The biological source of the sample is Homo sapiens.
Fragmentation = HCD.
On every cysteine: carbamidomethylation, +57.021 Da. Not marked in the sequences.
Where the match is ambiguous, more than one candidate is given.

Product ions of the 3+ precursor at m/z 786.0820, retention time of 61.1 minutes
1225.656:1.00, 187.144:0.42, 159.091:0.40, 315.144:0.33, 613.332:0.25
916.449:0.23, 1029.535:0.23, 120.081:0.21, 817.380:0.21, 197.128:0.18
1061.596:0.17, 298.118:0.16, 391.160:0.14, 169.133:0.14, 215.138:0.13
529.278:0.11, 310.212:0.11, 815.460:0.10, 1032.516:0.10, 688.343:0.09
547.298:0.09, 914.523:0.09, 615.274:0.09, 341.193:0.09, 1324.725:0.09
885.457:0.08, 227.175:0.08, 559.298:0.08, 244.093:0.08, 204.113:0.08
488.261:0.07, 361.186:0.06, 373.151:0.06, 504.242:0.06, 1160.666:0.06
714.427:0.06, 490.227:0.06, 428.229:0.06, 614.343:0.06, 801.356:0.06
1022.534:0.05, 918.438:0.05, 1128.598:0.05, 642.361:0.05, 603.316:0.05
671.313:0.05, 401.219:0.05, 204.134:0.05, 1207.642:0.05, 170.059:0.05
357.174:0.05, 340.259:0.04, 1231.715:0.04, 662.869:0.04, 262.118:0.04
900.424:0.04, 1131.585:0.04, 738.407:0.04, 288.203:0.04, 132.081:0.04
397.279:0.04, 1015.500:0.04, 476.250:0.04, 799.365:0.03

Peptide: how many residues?
20 amino acid residues.

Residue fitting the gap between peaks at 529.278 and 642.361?
The match is leucine or isoleucine (L/I): gap 113.083, residue mass 113.084.

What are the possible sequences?
TIWQIENFVPVLVEEAFHGK (confidence 0.99)

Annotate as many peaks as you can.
{"204.134": "y2", "341.193": "y3", "488.261": "y4", "559.298": "y5", "688.343": "y6", "817.380": "y7", "916.449": "y8", "1029.535": "y9", "1128.598": "y10", "1225.656": "y11", "613.332": "y11++", "1324.725": "y12", "662.869": "y12++", "215.138": "b2", "401.219": "b3", "529.278": "b4", "642.361": "b5", "1032.516": "b8", "1131.585": "b9", "671.313": "y6-NH3", "799.365": "y7-H2O", "1207.642": "y11-H2O", "197.128": "b2-H2O", "187.144": "a2", "244.093": "internal-EN", "262.118": "internal-NF", "310.212": "internal-PVL", "315.144": "internal-WQ", "357.174": "internal-IEN", "361.186": "internal-NFV", "373.151": "internal-ENF-H2O", "391.160": "internal-ENF", "428.229": "internal-IWQ", "490.227": "internal-ENFV", "504.242": "internal-IENF", "120.081": "imm. F", "159.091": "imm. W"}

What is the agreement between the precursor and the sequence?
The computed m/z is 786.0827; the error is therefore -0.9 ppm.

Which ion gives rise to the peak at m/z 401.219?
Assignment for m/z 401.219: b3, i.e. the first 3 residues (TIW), charge 1+.

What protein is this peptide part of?
Protein flightless-1 homolog (FLII, Q13045), residues 502 to 521.